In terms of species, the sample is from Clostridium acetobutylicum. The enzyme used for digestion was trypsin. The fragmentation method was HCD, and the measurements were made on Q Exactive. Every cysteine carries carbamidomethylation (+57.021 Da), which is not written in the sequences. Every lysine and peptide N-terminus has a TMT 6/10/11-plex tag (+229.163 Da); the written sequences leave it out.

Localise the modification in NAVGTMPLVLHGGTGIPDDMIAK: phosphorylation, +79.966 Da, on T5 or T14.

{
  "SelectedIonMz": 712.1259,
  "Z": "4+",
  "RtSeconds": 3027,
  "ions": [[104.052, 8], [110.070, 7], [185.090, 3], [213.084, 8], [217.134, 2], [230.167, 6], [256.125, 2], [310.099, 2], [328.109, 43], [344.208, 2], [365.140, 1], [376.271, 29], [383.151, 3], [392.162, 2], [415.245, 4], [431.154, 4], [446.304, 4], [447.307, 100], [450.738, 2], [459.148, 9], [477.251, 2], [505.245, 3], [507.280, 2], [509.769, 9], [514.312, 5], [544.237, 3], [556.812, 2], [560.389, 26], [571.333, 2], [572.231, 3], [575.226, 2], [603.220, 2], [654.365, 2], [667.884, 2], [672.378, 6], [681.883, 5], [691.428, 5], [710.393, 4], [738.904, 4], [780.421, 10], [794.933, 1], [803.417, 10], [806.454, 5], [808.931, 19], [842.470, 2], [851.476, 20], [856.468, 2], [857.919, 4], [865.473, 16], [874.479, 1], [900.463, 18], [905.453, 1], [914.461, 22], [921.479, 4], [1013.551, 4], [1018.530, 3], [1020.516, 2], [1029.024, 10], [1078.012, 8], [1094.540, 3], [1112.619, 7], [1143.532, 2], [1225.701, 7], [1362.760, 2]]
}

T14 bears the modification, and the peptide is NAVGTMPLVLHGGT(ph)GIPDDMIAK. When tested against b6 at 803.417, b7 at 900.463 and b10 at 1225.701, the placement at T14 holds and the placement at T5 does not.

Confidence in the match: confident, 99%
Ion assignments:
- 104.05: imm(M)
- 110.07: imm(H)
- 185.09: int PD-CO
- 213.08: int PD
- 230.17: tag ion
- 328.11: int PDD
- 344.21: b1
- 376.27: y1
- 415.25: b2
- 447.31: y2
- 459.15: int PDDM
- 509.77: y7++
- 514.31: b3
- 560.39: y3
- 571.33: b4
- 572.23: int PDDMI
- 654.37: b5-H2O
- 672.38: b5
- 681.88: b11++
- 691.43: y4
- 710.39: b12++
- 738.90: b13++
- 780.42: b14-H3PO4++
- 803.42: b6
- 806.45: y5
- 808.93: b15-H3PO4++
- 857.92: b15++
- 865.47: b16-H3PO4++
- 900.46: b7
- 905.45: b16-H2O++
- 914.46: b16++
- 921.48: y6
- 1013.55: b8
- 1018.53: y7
- 1029.02: b19-H3PO4++
- 1078.01: b19++
- 1094.54: b20-H3PO4++
- 1112.62: b9
- 1143.53: b20++
- 1225.70: b10
- 1362.76: b11